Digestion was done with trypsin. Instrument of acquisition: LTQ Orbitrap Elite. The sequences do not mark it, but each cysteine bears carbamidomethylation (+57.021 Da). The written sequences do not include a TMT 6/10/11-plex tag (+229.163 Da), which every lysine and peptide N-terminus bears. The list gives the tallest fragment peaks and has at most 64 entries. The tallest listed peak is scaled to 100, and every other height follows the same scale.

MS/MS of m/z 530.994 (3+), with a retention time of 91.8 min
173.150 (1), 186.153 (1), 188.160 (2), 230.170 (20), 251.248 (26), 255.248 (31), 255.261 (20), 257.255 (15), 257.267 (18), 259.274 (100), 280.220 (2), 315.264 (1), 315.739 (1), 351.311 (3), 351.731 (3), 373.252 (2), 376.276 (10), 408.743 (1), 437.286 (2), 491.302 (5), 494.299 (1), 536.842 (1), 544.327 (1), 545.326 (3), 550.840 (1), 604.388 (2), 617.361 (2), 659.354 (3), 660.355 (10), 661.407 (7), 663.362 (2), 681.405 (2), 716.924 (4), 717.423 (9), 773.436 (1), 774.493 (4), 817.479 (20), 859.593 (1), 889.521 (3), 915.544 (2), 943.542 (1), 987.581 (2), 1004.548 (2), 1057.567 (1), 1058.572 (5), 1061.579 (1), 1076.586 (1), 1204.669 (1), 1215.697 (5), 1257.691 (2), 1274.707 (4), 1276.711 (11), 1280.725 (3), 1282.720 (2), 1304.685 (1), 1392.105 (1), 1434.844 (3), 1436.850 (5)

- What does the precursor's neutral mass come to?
  Result 1589.960 Da; calc: (m/z − 1.00728) × 3.

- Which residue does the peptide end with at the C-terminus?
  Lysine [K].

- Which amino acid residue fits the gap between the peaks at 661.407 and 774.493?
  The step is 113.086; leucine or isoleucine (L/I) has residue mass 113.084 and matches it.

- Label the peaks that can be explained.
  y_1+ = 376.276; y_2+ = 491.302; y_3+ = 604.388; y_4+ = 661.407; y_5+ = 774.493; y_6+ = 889.521; y_7+ = 1004.548; b_2++ = 351.731; b_3+ = 817.479; b_5+ = 987.581; b_5++ = 494.299; b_6++ = 550.840; b_7+ = 1215.697; whole tag = 230.170

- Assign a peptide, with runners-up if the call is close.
  KN[Deamidated]DLGLDK - 99%

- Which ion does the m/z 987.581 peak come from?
  Assignment for m/z 987.581: b_5+, i.e. the first 5 residues (KNDLG), charge 1+.

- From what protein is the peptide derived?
  Uncharacterized protein (MGAL_10B055462, A0A8B6GZE3), residues 234 to 241.

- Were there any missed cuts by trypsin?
  Yes: after K1 (1 in all).